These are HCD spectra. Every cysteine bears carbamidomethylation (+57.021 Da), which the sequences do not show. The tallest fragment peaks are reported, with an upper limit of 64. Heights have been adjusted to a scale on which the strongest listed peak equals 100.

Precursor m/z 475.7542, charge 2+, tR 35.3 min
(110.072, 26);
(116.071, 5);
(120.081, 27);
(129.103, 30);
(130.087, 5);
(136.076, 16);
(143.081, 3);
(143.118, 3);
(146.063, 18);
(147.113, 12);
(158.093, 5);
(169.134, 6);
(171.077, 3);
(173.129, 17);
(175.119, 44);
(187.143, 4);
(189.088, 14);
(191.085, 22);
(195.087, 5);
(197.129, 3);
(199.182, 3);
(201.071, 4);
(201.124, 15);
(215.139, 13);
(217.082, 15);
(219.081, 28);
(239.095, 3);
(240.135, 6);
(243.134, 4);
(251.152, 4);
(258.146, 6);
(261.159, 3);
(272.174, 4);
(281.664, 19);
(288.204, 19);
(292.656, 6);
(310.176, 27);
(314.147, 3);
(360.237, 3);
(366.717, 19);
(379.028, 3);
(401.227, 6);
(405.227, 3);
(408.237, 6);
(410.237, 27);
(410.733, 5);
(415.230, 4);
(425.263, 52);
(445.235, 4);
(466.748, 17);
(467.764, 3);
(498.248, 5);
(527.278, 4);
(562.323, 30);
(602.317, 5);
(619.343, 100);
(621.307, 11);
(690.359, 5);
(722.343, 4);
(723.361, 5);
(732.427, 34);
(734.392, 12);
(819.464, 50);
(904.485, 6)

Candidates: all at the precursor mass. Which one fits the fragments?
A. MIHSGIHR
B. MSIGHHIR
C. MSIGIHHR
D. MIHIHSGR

The answer is B. The b and y ion matches total 4 for A, 12 for B, 10 for C and 3 for D.

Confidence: very strong
Identified fragments:
- 110.072: Imm-H
- 158.093: y1-NH3
- 173.129: int. SI-CO
- 175.119: y1
- 191.085: a2
- 195.087: int. GH
- 201.071: b2-H2O
- 201.124: int. SI
- 219.081: b2
- 240.135: int. SIG-H2O
- 251.152: int. HI
- 258.146: int. SIG
- 281.664: y4++
- 288.204: y2
- 310.176: y5++
- 366.717: y6++
- 401.227: y7-H2O++
- 408.237: y3-NH3
- 410.237: y7++
- 425.263: y3
- 445.235: int. IGHH
- 466.748: p-H2O++
- 562.323: y4
- 602.317: y5-NH3
- 619.343: y5
- 732.427: y6
- 819.464: y7